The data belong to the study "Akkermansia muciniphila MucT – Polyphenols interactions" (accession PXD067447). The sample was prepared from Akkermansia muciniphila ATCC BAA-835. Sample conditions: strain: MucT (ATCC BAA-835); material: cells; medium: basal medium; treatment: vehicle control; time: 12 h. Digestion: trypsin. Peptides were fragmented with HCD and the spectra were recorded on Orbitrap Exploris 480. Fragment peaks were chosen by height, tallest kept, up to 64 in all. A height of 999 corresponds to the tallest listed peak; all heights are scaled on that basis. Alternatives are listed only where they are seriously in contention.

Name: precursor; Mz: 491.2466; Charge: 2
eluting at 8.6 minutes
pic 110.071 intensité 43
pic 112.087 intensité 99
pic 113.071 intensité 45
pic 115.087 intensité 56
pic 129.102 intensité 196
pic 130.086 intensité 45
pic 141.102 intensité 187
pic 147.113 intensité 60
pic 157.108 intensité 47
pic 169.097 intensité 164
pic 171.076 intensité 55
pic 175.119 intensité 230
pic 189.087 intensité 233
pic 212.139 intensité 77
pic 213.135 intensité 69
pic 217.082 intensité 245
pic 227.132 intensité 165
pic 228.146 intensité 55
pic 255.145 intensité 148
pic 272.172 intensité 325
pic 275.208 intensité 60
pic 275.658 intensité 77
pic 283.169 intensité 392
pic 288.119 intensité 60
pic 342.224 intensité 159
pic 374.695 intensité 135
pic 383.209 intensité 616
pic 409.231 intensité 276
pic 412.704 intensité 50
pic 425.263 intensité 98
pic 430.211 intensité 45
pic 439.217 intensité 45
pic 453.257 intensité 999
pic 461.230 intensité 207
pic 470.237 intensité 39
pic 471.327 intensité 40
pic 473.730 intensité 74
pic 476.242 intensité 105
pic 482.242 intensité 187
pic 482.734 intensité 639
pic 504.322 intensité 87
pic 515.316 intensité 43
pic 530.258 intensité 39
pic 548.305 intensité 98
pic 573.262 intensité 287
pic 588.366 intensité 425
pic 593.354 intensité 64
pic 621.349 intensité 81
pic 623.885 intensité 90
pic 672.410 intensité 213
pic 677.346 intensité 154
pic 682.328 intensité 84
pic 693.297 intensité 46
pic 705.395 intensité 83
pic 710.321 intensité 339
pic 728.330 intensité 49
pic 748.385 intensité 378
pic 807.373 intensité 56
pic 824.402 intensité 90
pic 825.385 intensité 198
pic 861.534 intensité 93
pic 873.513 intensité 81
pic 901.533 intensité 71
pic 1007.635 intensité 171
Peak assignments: 110.071 H immonium | 112.087 R-17 immonium | 157.108 y1-18 | 175.119 y1 | 189.087 a2 | 217.082 b2 | 255.145 y2-17 | 272.172 y2 | 283.169 y4^2 | 288.119 b3 | 374.695 y6-17^2 | 383.209 y6^2 | 409.231 y3 | 439.217 y7-17^2 | 482.242 prec-18^2 | 482.734 prec-17^2 | 548.305 y4-17 | 573.262 b5 | 677.346 y5-17 | 682.328 a6 | 693.297 b6-17 | 710.321 b6 | 748.385 y6-17 | 807.373 b7
What it could be: {"SEAERHPR": "secure"}
Modified residues: none; Elemental formula: C39H64N16O14; Mass error: -0.1 ppm; Share of listed intensity explained: 51%; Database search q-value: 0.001; Protein match: Uncharacterized protein (Amuc_1426, B2UKX5); Protein positions: 111-118; Specificity: one end was not made by the enzyme